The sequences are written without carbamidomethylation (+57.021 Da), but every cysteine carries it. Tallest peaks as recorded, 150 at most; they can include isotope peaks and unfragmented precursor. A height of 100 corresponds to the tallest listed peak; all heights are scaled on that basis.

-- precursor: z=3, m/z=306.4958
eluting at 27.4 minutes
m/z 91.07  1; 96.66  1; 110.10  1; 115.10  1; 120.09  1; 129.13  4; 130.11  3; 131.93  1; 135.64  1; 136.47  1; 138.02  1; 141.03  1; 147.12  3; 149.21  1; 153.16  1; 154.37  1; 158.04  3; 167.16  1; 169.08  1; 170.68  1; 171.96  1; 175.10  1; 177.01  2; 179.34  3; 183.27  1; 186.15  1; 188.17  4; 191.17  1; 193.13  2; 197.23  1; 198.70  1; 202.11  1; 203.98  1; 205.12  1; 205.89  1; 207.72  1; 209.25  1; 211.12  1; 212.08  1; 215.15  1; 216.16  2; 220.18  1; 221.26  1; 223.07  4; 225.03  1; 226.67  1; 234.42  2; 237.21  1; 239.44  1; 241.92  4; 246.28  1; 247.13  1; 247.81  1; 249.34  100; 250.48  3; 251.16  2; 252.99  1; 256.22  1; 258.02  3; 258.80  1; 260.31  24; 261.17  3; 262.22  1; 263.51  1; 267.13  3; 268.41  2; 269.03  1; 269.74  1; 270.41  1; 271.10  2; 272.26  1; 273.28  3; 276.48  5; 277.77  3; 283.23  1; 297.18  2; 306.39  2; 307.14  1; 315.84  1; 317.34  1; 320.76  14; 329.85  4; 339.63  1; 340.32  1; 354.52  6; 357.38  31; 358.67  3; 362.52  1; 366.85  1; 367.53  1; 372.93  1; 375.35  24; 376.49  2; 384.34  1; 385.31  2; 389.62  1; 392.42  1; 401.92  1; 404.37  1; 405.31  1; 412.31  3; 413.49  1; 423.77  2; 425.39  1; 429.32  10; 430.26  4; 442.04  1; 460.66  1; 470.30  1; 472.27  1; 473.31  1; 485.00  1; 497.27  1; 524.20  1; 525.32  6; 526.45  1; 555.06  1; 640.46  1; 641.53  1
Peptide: EHYIDLK, 60%
Annotation: 147.12 [y1], 260.31 [y2], 375.35 [y3], 267.13 [b2], 329.85 [b5(2+)], 129.13 [y1-H2O], 357.38 [y3-H2O], 249.34 [b2-H2O], 412.31 [b3-H2O], 525.32 [b4-H2O], 320.76 [b5-H2O(2+)], 376.49 [y3 iso1], 526.45 [b4-H2O iso1]

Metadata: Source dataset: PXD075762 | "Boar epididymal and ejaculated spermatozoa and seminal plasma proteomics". This one is from Sus scrofa domesticus. SDS protein extraction, SDS-PAGE (4-20%) cut into 20 bands, in-gel digestion, C18 zip-tip cleanup; nanoLC (PepMap C18 50 cm, 90 min gradient) on LTQ Orbitrap Velos, positive DDA top-20 CID. Conditions of this sample: strain: Pietrain; material: epididymal spermatozoa; health: mature fertile; fraction: gel band 17; extract: SDS extraction, SDS-PAGE in-gel tryptic digest. The protein sample was treated with trypsin for digestion. Spectra were recorded on LTQ Orbitrap Velos using CID fragmentation. Fragments were measured at unit resolution, so match them within 0.5 m/z.